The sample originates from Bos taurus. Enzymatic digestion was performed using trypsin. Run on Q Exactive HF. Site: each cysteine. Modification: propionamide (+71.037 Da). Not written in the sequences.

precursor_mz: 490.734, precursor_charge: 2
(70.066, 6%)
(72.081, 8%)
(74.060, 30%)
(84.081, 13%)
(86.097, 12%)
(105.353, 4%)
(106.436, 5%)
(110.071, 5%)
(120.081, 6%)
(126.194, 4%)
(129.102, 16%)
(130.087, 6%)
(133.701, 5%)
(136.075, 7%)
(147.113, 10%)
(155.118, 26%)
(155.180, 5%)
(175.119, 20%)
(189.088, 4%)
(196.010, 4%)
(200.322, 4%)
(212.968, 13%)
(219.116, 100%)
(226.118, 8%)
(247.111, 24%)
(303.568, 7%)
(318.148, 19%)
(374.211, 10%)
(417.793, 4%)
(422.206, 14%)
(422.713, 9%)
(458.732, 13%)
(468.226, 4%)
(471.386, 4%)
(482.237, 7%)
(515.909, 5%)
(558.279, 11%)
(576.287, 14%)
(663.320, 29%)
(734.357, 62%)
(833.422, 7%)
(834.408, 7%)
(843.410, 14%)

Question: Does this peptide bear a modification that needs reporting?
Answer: Yes, it bears oxidation on M1 and oxidation on W5.

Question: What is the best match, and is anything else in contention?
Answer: M[Oxidation]VASW[Oxidation]AQR
Estimated probability: 90%

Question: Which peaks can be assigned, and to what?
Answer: 72.081 is imm V | 175.119 is y1 | 219.116 is a2 | 247.111 is b2 | 318.148 is b3 | 374.211 is y3 | 458.732 is precursor-CH4SO++ | 558.279 is y4-H2O | 576.287 is y4 | 663.320 is y5 | 734.357 is y6 | 833.422 is y7

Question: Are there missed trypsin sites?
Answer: No missed sites.

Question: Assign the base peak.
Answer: m/z 219.116 is a2: the first 2 residues (MV), charge 1+, minus CO.

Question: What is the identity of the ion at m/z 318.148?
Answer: The peak at m/z 318.148 is assigned to b3, which represents the first 3 residues (MVA), charge 1+.

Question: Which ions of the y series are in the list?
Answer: y1, y3, y4, y5, y6 and y7.